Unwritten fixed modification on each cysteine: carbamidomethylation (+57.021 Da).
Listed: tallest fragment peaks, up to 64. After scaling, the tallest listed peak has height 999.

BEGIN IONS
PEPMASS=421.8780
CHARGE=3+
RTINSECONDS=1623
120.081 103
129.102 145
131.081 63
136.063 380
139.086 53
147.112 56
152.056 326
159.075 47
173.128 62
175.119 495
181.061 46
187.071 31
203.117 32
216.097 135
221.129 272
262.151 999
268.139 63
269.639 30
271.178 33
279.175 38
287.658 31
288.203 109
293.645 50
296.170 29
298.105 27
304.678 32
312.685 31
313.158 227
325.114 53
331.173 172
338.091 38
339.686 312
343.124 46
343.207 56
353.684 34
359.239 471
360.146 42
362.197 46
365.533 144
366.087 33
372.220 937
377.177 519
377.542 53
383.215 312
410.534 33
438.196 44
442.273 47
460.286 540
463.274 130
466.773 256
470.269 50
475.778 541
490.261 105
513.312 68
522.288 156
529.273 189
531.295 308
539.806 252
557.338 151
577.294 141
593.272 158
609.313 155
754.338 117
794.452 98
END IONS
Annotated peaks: 175.12 (y1), 288.20 (y2), 359.24 (y3), 460.29 (y4), 557.34 (y5), 279.18 (y5++), 216.10 (b2), 271.18 (y2-NH3), 442.27 (y4-H2O), 794.45 (y8-H3PO4), 475.78 (y9-H3PO4++), 539.81 (y10-H3PO4++), 609.31 (b6-H3PO4), 353.68 (b7-H3PO4++)
Leading candidate: SQRPAS(ph)PTAIR
ID confidence: 0.99
Modified residues: phosphorylation on S6
Formula: C49H87N18O19P
Backbone bonds with an ion: 6 of 10
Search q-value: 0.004
Peptide ends: one end was not made by the enzyme
Order not fixed by the main ion series: S1-Q2, R3-S6

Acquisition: The sample originates from Homo sapiens. Sample conditions: material: cancer cell line. Digestion protease: trypsin. What were the spectra measured on? Q Exactive Plus.